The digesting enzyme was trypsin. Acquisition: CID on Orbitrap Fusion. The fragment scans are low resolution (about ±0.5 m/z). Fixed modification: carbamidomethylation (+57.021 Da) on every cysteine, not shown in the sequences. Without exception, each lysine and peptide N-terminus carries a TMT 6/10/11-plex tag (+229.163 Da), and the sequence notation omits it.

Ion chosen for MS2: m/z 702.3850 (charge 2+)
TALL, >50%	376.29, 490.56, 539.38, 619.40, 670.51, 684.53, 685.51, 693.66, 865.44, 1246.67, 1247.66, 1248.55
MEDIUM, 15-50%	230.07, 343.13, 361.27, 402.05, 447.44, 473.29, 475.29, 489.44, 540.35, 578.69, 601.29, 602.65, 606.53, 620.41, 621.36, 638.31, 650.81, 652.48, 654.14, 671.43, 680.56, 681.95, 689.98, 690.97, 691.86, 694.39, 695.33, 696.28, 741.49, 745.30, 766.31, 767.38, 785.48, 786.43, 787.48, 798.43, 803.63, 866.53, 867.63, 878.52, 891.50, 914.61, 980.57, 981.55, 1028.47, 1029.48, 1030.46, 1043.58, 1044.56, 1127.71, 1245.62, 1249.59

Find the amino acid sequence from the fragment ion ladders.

From precursor m/z 702.3850 and charge 2+, the neutral mass comes to 1402.755 Da.

The y-ion series, read from the C-terminus, with a start of 19.018 (water plus a proton):
y1 376.29: +357.27 = K(+229.16)
y2 539.38: +163.09 = Y
y3 638.31: +98.93 = V
y4 785.48: +147.17 = F
y5 914.61: +129.13 = E
y6 1043.58: +128.97 = E
Step from the final y ion to the whole peptide (MH+): 360.18 = M with the terminal +229.16

b ions in order from the N-terminus, measured from a proton (1.007):
b1 361.27: +360.26 = M with the terminal +229.16
b3 619.40: +258.13 = maybe E + E
b4 766.31: +146.91 = F
b5 865.44: +99.13 = V
b6 1028.47: +163.03 = Y
The last b ion falls 357.28 short of MH+ minus water, which corresponds to K(+229.16)

The sequence assigned to this spectrum is MEEFVYK, and its computed mass is 1402.757 Da.

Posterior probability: 0.99
Marked peaks: 376.29: y1 | 539.38: y2 | 638.31: y3 | 785.48: y4 | 914.61: y5 | 1043.58: y6 | 361.27: b1 | 619.40: b3 | 766.31: b4 | 865.44: b5 | 1028.47: b6 | 601.29: b3-H2O | 693.66: prec-H2O 2+ | 767.38: b4 M+1 | 866.53: b5 M+1 | 1029.48: b6 M+1